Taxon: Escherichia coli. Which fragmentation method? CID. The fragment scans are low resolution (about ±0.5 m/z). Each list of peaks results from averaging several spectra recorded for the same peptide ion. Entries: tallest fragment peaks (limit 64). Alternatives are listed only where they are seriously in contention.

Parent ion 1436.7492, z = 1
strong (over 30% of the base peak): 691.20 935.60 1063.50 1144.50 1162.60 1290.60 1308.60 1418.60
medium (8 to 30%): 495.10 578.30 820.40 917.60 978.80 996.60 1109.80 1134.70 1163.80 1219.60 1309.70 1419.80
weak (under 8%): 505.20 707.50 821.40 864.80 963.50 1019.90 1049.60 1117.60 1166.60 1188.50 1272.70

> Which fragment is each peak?
996.60 -> y9 | 1166.60 -> y11 | 1308.60 -> y13 | 578.30 -> b7 | 691.20 -> b8 | 820.40 -> b9 | 935.60 -> b10 | 1063.50 -> b11 | 1162.60 -> b12 | 1290.60 -> b14 | 1144.50 -> b12-H2O | 1272.70 -> b14-H2O | 1134.70 -> a12 | 1219.60 -> b13 or y12-H2O | 1418.60 -> parent-H2O | 821.40 -> b9+i | 1309.70 -> y13+i

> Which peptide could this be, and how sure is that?
  AGAAGLHIEDQVGAK (confidence 99%)